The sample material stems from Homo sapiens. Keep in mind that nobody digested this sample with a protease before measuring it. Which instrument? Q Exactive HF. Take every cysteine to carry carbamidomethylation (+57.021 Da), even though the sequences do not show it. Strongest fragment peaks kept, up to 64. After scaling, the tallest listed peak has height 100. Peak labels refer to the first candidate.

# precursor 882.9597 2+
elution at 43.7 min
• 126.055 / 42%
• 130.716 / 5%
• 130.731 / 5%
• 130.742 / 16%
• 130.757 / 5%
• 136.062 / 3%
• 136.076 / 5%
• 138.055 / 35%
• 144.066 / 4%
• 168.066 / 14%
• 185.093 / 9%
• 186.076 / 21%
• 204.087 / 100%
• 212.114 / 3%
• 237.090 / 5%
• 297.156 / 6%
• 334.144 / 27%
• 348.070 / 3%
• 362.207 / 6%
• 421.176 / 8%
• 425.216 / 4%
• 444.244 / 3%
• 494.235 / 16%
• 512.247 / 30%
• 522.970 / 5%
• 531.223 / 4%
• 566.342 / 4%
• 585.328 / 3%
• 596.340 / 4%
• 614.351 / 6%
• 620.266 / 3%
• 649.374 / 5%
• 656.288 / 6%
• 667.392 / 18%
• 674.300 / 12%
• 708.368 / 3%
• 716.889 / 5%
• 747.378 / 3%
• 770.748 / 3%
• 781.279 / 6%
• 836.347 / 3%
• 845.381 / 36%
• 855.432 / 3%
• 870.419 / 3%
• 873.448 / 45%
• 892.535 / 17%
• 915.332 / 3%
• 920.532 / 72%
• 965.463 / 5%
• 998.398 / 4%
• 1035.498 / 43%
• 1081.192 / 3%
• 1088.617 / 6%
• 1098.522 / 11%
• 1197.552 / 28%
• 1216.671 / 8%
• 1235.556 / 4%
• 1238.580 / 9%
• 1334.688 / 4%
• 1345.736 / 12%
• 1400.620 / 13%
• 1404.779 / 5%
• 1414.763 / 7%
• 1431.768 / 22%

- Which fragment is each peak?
  920.53 -> b9 | 845.38 -> y8 | 512.25 -> PAQQS internal | 334.14 -> y3 | 1431.77 -> b14 | 667.39 -> b6 | 892.54 -> a9 | 1098.52 -> y11 | 1216.67 -> b12 | 421.18 -> y4 | 1088.62 -> b11 | 297.16 -> PAQ internal | 649.37 -> b6-18 | 237.09 -> y2 | 425.22 -> PAQQ internal | 531.22 -> y5-18 | 566.34 -> b5

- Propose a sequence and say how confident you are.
  1. LPRQATPGVPAQQSPSM (confidence 0.99)